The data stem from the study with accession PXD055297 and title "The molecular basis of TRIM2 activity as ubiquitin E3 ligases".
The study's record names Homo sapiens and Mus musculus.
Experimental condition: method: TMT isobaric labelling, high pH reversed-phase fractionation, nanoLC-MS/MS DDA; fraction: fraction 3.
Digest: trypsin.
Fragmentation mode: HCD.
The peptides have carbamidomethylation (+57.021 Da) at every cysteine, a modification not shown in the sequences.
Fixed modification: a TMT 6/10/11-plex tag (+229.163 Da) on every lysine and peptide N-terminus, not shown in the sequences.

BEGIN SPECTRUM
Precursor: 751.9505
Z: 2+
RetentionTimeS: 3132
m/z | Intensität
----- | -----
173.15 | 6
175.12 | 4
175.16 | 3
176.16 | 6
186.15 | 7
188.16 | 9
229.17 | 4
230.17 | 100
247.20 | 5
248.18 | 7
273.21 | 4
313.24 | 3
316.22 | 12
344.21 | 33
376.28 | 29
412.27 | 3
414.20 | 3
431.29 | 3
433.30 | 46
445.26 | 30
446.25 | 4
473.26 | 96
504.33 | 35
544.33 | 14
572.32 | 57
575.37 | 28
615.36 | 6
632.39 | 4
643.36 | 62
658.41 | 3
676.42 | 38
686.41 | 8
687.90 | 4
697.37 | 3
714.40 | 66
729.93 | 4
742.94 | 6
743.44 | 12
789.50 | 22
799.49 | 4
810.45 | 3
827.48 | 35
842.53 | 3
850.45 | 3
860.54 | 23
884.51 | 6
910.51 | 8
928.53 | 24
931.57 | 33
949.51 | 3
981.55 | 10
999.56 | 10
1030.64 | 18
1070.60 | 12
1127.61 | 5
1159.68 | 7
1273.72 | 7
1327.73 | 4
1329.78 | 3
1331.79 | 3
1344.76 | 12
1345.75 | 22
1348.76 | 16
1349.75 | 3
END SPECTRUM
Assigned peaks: 376.28 = y1+ +K, 433.30 = y2+ +G, 504.33 = y3+ +A, 575.37 = y4+ +A, 676.42 = y5+ +T, 789.50 = y6+ +L, 860.54 = y7+ +A, 931.57 = y8+ +A, 1030.64 = y9+ +V, 1159.68 = y10+ +E, 344.21 = b1+ +N, 473.26 = b2+ +E, 572.32 = b3+ +V, 643.36 = b4+ +A, 714.40 = b5+ +A, 827.48 = b6+ +L, 928.53 = b7+ +T, 999.56 = b8+ +A, 1070.60 = b9+ +A, 1127.61 = b10+ +G, 658.41 = y5-H2O+, 842.53 = y7-H2O+, 697.37 = b5-NH3+, 810.45 = b6-NH3+, 910.51 = b7-H2O+, 981.55 = b8-H2O+, 316.22 = a1+, 445.26 = a2+, 544.33 = a3+, 615.36 = a4+, 799.49 = a6+, 742.94 = precursor-H2O++, 743.44 = precursor-NH3++, 230.17 = cleaved tag
Putative peptide: NEVAALTAAGK
Confidence: 0.99
Mods: only the fixed ones; Share of listed intensity explained: 84%; Bond coverage: 10 of 10